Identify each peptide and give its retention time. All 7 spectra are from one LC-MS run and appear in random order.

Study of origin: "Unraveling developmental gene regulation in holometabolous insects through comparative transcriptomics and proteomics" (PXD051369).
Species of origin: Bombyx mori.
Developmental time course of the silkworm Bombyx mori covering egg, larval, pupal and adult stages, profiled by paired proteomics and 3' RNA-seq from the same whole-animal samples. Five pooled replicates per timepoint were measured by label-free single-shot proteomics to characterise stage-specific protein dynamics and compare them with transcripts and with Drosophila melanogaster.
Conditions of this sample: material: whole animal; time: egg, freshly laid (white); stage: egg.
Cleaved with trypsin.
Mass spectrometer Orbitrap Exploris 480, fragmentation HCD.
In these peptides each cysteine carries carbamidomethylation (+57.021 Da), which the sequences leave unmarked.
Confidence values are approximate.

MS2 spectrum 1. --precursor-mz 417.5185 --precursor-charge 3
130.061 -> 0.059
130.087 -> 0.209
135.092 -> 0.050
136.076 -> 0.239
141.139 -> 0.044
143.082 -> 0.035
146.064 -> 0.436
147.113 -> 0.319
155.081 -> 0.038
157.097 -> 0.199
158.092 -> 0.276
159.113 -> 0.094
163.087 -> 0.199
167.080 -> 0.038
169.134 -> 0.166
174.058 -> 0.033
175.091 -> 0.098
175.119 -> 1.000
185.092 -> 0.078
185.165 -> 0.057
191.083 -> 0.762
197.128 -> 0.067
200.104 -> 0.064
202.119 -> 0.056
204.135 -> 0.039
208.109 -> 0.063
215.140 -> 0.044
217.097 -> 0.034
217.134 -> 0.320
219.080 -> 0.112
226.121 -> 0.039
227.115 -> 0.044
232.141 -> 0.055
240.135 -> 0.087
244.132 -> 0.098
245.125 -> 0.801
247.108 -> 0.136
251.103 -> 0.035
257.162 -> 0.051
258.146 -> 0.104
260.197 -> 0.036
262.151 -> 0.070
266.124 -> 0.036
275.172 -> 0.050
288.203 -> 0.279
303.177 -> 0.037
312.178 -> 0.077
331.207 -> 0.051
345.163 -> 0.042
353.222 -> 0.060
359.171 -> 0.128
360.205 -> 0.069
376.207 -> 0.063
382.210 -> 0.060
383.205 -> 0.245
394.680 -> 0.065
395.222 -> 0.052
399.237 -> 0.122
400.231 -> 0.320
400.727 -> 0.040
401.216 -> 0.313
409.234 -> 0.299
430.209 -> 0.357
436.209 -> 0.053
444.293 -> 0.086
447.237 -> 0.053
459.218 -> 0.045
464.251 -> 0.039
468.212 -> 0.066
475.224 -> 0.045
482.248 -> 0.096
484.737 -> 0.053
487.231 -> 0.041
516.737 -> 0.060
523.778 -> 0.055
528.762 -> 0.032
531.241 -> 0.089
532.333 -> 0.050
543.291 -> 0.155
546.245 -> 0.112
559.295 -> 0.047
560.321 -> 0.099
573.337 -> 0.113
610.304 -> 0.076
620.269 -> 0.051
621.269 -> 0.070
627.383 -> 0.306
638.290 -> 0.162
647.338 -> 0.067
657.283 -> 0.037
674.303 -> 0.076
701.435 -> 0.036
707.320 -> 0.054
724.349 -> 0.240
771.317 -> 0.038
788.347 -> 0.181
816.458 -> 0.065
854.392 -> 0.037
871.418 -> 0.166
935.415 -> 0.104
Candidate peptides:
  MSPFNQSM[+15.9949]HR [99%]
Labelled peaks:
y1+	175.119
a2+	191.083
y1-NH3+	158.092
y6-CH4SO+	724.349
y6+	788.347
y7-CH4SO+	871.418
int(PFN)	359.171
b2+	219.080
y4+	546.245
y7+	935.415
y4-CH4SO+	482.248
y2+	312.178
y5-CH4SO+	610.304
y5+	674.303
y7++	468.212
y6++	394.680
y8++	516.737
y8-CH4SO++	484.737
y3+	459.218
int(PFNQ)	487.231
y6-NH3+	771.317
y5-NH3+	657.283
Probably co-isolated: MATEDKEIVGR (3+), giving y2+ 232.141, y3+ 331.207, y4+ 444.293, y5+ 573.337, y6+ 701.435, y7+ 816.458
Retention time: 35.9 min

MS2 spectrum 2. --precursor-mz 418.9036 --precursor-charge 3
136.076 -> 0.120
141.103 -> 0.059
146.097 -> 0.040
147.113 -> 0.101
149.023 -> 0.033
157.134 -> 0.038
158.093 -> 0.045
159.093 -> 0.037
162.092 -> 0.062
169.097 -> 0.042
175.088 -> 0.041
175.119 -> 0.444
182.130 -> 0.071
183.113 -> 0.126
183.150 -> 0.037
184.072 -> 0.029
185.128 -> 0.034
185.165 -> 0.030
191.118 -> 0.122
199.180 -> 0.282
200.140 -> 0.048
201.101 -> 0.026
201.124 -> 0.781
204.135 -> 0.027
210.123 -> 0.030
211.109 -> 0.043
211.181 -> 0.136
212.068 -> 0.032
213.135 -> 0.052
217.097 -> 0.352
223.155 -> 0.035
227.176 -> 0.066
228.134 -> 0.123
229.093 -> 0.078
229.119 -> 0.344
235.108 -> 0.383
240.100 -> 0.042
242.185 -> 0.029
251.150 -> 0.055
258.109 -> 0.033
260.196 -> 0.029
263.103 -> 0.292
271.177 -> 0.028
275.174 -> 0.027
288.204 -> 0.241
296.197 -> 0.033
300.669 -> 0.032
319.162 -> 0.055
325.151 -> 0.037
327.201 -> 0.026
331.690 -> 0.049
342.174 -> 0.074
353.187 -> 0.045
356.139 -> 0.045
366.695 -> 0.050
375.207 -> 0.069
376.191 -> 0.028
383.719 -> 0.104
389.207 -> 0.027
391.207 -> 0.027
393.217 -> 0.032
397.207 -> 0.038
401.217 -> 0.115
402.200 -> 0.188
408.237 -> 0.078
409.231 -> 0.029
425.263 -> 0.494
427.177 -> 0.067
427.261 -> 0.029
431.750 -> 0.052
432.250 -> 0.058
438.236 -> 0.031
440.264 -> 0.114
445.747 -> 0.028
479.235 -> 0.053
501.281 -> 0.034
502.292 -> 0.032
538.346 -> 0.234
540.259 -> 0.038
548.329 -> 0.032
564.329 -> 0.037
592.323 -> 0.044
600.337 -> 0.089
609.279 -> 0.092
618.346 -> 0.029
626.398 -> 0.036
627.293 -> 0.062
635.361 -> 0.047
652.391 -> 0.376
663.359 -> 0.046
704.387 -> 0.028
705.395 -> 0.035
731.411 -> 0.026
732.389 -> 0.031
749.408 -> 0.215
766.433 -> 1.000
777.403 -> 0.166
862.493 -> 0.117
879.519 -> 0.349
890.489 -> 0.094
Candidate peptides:
  FDLLNNLHLR [99%]
Labelled peaks:
y6+	766.433
int(DL-CO)	201.124
y3+	425.263
y1+	175.119
a2+	235.108
y5+	652.391
y7+	879.519
int(DL)	229.119
b2+	263.103
int(LL-CO)	199.180
y2+	288.204
y4+	538.346
y6-NH3+	749.408
int(LN)	228.134
y7-NH3+	862.493
y7++	440.264
y6++	383.719
y3-NH3+	408.237
int(NN)	229.093
y6-NH3++	375.207
int(LL)	227.176
y7-NH3++ M+1	432.250
int(LH)	251.150
int(NNLH)	479.235
y7-NH3++	431.750
y3++	213.135
int(LN-CO)	200.140
y5-NH3+	635.361
y1-NH3+	158.093
int(LH-CO)	223.155
y2-NH3+	271.177
b3+	376.191
Retention time: 98.2 min

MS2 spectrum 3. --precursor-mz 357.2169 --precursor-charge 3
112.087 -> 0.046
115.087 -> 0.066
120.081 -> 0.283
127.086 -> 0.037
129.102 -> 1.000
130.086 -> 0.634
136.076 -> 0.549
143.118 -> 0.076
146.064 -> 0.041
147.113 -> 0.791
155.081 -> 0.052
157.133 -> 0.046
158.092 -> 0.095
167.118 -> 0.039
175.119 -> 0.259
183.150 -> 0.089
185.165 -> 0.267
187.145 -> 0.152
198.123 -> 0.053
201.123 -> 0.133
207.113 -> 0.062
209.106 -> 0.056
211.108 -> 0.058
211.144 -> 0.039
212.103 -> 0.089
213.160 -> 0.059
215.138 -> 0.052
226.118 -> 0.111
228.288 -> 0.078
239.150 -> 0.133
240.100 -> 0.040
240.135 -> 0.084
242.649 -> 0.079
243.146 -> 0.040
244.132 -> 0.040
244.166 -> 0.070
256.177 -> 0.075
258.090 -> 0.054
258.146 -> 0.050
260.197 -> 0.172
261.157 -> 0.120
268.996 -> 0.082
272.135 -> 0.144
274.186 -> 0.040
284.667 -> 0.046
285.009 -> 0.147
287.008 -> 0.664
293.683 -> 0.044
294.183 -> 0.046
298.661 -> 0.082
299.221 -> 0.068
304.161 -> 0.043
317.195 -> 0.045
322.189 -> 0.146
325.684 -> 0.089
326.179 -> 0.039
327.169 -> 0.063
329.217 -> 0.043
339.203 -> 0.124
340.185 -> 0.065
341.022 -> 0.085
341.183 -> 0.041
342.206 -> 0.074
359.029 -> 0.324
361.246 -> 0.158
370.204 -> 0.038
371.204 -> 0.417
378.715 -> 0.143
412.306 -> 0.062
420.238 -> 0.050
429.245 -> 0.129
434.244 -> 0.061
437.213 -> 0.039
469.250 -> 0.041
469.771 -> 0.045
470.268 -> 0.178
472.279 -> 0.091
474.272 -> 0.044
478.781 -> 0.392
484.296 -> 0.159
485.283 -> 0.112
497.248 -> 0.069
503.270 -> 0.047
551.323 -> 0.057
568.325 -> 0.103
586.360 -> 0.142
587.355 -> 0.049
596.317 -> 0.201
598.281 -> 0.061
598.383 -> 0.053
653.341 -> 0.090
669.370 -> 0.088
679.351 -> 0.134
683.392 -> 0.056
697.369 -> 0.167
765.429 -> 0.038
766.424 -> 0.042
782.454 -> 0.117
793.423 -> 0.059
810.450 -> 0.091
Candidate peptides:
  IVRDPQTLK [99%]
Labelled peaks:
y1-H2O+	129.102
y1+	147.113
y1-NH3+	130.086
int(VRD)	371.204
y8++	478.781
a2+	185.165
y8-NH3++	470.268
y2+	260.197
b4+	484.296
y3+	361.246
y5+	586.360
y7++	429.245
a7+	782.454
y4-NH3+	472.279
b7+	810.450
b4++	242.649
int(RDPQ)	497.248
int(PQT)	327.169
b2+	213.160
b7-NH3+	793.423
y7-H2O++	420.238
immonium R-NH3	112.087
y8-H2O++	469.771
y5++	293.683
Retention time: 32.8 min

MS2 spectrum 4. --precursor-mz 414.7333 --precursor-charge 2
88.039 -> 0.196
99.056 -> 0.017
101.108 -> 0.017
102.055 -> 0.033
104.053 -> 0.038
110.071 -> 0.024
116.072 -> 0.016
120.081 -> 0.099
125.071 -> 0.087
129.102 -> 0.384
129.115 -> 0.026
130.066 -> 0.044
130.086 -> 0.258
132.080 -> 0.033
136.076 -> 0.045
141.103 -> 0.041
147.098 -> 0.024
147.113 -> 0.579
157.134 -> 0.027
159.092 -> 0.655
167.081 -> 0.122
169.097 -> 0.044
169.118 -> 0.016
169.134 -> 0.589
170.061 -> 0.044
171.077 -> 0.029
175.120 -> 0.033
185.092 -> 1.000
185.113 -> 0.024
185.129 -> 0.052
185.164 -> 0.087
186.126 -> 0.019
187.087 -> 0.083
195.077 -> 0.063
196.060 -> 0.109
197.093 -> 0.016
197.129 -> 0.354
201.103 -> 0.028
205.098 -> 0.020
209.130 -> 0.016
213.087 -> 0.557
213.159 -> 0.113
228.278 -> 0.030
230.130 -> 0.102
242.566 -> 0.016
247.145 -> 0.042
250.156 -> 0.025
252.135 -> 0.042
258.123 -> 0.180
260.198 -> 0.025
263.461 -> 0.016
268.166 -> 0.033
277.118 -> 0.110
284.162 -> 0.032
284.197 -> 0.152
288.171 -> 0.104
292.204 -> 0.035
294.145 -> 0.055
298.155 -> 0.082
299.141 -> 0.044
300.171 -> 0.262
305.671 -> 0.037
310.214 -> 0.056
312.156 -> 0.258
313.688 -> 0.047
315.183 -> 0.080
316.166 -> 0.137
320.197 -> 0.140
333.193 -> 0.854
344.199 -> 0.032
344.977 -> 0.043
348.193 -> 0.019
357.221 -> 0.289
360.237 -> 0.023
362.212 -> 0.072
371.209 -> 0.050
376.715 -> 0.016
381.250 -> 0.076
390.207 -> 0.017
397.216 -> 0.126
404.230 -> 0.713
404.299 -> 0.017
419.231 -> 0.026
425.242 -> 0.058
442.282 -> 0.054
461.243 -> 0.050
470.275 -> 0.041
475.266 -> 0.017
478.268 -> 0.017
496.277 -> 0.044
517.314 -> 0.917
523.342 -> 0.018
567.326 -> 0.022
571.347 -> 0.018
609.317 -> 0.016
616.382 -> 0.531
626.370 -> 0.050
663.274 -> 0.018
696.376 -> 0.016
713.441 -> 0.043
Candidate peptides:
  DPVLAWK [99%]
Labelled peaks:
a2+	185.092
y4+	517.314
y2+	333.193
y3+	404.230
immonium W	159.092
int(PV-CO)	169.134
y1+	147.113
b2+	213.087
y5+	616.382
y1-H2O+	129.102
int(PV)	197.129
y6++	357.221
b3+	312.156
y1-NH3+	130.086
a1+	88.039
int(AW)	258.123
int(VLA)	284.197
y2-NH3+	316.166
int(VL)	213.159
int(AW-CO)	230.130
int(VL-CO)	185.164
y2-H2O+	315.183
int(PVLA)	381.250
b2-H2O+	195.077
b4+	425.242
int(PVL)	310.214
b3-H2O+	294.145
int(LA)	185.129
int(LAW)	371.209
b5+	496.277
y6+	713.441
int(VLAW)	470.275
a3+	284.162
int(LA-CO)	157.134
int(PVLAW)	567.326
immonium K	101.108
b5-H2O+	478.268
Retention time: 74.1 min

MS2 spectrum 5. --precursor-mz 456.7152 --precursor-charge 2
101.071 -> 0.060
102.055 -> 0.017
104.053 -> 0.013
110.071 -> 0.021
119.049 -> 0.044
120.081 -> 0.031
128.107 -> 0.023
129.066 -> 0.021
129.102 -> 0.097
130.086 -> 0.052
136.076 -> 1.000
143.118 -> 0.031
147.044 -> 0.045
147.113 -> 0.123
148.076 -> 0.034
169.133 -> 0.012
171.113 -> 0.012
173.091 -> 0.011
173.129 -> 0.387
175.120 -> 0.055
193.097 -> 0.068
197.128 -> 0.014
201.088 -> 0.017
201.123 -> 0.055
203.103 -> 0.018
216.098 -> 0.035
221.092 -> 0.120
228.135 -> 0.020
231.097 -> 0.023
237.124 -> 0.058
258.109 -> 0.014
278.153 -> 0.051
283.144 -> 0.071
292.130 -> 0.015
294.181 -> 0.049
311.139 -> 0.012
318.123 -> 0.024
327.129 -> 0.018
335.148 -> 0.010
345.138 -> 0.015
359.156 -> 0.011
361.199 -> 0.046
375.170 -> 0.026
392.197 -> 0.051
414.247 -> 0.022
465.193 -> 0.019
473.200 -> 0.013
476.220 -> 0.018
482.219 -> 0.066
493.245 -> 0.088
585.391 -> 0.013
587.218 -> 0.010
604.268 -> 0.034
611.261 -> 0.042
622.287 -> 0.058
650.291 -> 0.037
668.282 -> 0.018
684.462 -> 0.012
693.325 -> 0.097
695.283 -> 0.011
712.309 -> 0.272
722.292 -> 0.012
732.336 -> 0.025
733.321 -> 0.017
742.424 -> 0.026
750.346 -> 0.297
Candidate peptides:
  TVTEFCR [99%]
Labelled peaks:
a2+	173.129
y5+	712.309
y3+	482.219
b2+	201.123
y1+	175.120
y4+	611.261
immonium F	120.081
y2-NH3+	318.123
y3-NH3+	465.193
immonium E	102.055
y5-NH3+	695.283
y2+	335.148
Retention time: 40.2 min

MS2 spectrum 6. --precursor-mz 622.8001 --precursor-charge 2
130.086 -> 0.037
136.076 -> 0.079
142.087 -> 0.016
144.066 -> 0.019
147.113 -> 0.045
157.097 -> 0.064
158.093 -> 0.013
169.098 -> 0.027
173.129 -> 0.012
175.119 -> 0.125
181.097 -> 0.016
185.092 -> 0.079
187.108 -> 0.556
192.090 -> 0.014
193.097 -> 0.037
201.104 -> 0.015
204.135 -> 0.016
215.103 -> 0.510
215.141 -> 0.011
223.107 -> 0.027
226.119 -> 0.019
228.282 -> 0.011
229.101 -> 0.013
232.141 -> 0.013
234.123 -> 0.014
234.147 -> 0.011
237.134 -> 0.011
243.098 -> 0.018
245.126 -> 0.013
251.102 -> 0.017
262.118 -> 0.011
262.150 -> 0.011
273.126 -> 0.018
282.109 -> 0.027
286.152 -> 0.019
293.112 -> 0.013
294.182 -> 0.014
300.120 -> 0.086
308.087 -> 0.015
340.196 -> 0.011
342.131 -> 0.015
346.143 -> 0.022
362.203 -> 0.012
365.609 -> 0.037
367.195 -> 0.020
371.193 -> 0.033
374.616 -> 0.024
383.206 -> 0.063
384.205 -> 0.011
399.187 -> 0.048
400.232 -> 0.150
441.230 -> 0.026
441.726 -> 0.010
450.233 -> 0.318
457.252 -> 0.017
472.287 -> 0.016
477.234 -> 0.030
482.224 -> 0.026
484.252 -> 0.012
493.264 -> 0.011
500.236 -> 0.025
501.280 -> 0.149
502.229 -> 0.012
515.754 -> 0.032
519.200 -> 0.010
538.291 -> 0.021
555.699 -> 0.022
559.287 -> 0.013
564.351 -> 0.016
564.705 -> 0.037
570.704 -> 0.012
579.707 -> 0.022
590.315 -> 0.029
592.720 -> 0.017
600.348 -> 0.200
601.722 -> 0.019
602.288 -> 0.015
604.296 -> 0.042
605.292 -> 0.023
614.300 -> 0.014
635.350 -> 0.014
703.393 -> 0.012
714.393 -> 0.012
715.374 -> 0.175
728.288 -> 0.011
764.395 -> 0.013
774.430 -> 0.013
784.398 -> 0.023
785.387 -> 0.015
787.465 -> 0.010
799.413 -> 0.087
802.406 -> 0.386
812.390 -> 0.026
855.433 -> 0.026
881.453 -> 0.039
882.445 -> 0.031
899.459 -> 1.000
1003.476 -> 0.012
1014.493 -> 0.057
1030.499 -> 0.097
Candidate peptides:
  DVMPSDVTPQR [99%]
Labelled peaks:
y8+	899.459
a2+	187.108
b2+	215.103
y7+	802.406
y8++	450.233
y5+	600.348
y6+	715.374
y3+	400.232
y4+	501.280
y1+	175.119
y9+	1030.499
int(PSD)	300.120
int(PS)	185.092
int(PS-CO)	157.097
y3-NH3+	383.206
int(PSDV)	399.187
y8-H2O+	881.453
y9++	515.754
int(PSD-H2O)	282.109
y8-H2O++	441.230
int(PSDVT)	500.236
y7-H2O+	784.398
b3+	346.143
int(PQ)	226.119
y2-NH3+	286.152
int(MP-CO)	201.104
y7-NH3+	785.387
int(MP)	229.101
y1-NH3+	158.093
y4-NH3+	484.252
Retention time: 54.8 min

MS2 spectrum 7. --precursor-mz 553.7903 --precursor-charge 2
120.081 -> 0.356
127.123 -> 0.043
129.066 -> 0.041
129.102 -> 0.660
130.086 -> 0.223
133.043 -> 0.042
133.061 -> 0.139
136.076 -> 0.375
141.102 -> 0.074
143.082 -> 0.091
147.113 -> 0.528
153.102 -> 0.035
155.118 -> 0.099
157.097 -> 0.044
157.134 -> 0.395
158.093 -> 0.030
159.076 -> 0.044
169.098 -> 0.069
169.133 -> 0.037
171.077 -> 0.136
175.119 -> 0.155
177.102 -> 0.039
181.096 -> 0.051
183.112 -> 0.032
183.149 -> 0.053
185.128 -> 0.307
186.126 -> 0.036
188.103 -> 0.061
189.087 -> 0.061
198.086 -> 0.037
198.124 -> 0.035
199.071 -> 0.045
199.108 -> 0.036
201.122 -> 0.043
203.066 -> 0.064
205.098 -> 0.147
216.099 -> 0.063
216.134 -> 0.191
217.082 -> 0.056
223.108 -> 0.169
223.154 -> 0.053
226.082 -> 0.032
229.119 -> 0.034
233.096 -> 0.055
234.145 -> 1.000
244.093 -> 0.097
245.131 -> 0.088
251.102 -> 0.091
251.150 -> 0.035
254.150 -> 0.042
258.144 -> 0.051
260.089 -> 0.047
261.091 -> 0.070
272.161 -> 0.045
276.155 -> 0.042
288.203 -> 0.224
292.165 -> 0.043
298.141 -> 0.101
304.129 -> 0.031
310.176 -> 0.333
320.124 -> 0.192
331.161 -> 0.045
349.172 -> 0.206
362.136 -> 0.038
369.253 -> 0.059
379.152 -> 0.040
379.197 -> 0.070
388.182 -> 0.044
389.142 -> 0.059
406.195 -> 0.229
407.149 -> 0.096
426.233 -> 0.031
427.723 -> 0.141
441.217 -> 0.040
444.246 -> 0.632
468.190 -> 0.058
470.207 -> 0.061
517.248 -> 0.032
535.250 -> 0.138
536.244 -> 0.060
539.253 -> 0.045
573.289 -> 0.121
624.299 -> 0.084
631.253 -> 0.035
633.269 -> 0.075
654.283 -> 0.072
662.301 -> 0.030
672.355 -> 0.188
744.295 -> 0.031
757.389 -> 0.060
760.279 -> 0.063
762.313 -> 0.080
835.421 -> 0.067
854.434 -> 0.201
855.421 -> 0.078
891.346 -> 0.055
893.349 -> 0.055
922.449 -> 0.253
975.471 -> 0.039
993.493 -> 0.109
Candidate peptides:
  IASYVEPAEK [99%]
Labelled peaks:
y1-H2O+	129.102
y4+	444.246
y1+	147.113
a2+	157.134
immonium Y	136.076
b2+	185.128
y8+	922.449
y1-NH3+	130.086
y6+	672.355
y5+	573.289
y9+	993.493
int(EPA)	298.141
y7+	835.421
y2-H2O+	258.144
b3+	272.161
b3-H2O+	254.150
y2+	276.155
y9-H2O+	975.471
y4-H2O+	426.233
Probably co-isolated: NTMEYCYK (2+), giving b2+ 216.099, y2+ 310.176, y3+ 470.207, y4+ 633.269, y5+ 762.313, y6+ 893.349
Retention time: 45.8 min